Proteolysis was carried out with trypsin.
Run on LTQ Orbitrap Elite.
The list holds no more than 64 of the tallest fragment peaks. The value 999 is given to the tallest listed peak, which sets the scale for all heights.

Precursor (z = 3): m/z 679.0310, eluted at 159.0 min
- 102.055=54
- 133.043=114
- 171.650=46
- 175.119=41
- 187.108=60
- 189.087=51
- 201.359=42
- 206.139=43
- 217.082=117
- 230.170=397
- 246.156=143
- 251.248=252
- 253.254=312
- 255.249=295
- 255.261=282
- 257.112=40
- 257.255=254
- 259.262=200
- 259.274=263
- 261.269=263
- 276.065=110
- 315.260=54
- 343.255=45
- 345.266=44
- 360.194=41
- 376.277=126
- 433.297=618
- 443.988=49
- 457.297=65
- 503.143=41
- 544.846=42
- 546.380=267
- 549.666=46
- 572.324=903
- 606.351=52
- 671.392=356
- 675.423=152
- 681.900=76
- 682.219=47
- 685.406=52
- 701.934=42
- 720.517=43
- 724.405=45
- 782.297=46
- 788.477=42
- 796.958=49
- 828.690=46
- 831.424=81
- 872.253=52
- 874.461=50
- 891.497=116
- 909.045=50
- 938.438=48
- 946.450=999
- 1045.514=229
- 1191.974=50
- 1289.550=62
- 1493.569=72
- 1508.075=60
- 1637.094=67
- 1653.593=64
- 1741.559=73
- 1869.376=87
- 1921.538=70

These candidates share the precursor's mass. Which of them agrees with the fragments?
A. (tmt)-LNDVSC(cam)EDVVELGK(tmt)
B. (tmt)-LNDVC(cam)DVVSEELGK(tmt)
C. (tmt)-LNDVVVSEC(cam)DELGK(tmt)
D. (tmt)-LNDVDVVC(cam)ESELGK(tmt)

Answer: B ((tmt)-LNDVC(cam)DVVSEELGK(tmt)). b and y ions that find a matching peak: 8 for A, 12 for B, 8 for C and 9 for D.

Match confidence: 99%
Matched peaks:
- imm(E), 102.055
- imm(C(cam)), 133.043
- internal VS, 187.108
- internal SE-CO, 189.087
- internal SE, 217.082
- whole tag, 230.170
- internal C(cam)D, 276.065
- a1, 315.260
- b1, 343.255
- y1, 376.277
- y2, 433.297
- b2, 457.297
- y3, 546.380
- b3, 572.324
- b4, 671.392
- y4, 675.423
- b5, 831.424
- y6, 891.497
- b6, 946.450
- b7, 1045.514